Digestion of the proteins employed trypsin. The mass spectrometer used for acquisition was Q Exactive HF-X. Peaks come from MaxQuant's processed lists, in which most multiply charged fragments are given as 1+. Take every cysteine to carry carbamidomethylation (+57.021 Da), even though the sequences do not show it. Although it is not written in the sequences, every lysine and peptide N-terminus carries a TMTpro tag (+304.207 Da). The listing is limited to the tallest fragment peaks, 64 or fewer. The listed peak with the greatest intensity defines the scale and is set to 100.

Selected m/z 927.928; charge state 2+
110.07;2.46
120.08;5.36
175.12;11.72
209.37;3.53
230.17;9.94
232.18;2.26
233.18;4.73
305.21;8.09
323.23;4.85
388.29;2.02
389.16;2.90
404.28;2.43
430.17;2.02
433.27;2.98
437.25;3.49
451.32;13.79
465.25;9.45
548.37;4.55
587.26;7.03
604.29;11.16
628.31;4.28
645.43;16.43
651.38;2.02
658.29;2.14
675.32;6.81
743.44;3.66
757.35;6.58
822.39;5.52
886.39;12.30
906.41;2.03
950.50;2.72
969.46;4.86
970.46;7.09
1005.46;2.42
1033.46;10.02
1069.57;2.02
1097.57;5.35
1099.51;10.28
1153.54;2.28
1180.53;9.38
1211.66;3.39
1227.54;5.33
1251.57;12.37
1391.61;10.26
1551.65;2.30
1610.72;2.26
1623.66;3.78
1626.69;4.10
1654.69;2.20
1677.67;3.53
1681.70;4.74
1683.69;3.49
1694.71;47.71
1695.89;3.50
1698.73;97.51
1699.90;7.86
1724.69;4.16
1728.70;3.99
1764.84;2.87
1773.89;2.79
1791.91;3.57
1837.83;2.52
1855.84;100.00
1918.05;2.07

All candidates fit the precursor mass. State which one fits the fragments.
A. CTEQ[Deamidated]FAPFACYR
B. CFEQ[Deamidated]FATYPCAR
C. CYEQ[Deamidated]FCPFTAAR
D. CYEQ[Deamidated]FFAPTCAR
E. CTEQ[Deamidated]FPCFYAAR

Answer: D
Totals of matched b and y ions: 2 for A, 2 for B, 9 for C, 13 for D and 2 for E.

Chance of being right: 99%
Peak annotations: imm. F (120.08) | y1+ (175.12) | cleaved tag (305.21) | y3-NH3+ (389.16) | int(APTC) (430.17) | a1+ (437.25) | b1+ (465.25) | y5-NH3+ (587.26) | y5+ (604.29) | b2+ (628.31) | y6-NH3+ (658.29) | y6+ (675.32) | b3+ (757.35) | y7+ (822.39) | b4+ (886.39) | y8+ (969.46) | b5+ (1033.46) | b6+ (1180.53) | y10+ (1227.54) | b7+ (1251.57)